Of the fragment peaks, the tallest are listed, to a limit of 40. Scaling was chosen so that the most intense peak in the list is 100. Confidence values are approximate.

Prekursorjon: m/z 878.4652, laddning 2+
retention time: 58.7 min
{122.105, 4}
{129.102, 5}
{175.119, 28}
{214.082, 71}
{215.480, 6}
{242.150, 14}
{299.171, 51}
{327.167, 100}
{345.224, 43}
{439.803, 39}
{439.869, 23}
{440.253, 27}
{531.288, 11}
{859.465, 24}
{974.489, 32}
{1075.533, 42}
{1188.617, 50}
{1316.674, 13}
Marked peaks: 175.119 y1 +R, 345.224 y3 +VA, 531.288 y5 +AD, 859.465 y8 +SQI, 974.489 y9 +D, 1075.533 y10 +T, 1188.617 y11 +L, 1316.674 y12 +Q, 214.082 b2 +(+27.99)-NA, 327.167 b3 +L, 440.253 b4 +L, 299.171 a3, 242.150 int. LQ
Top hit: (+27.99)-NALLQLTDSQIADVAR (prob. 0.85); alternatively another sequence or form (prob. 0.15)
Elemental formula: C74H126N22O27
Error: -0.2 ppm
Intensity explained: 87%
Bond coverage: 10 of 15
Observed mass: 1754.916 Da

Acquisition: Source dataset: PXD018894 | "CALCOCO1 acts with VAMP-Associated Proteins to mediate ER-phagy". Organism of origin: Homo sapiens. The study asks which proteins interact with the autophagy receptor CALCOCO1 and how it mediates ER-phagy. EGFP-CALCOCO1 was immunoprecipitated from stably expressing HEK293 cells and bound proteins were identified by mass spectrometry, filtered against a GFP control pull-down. Conditions of this sample: strain: Flp-In T-REx HEK293; material: cell lysate; genotype: stable expression of EGFP-CALCOCO1; treatment: bait: EGFP-CALCOCO1; extract: GFP immunoprecipitate. Digested with trypsin. Mass spectrometer: Q Exactive. Fragmentation method: HCD.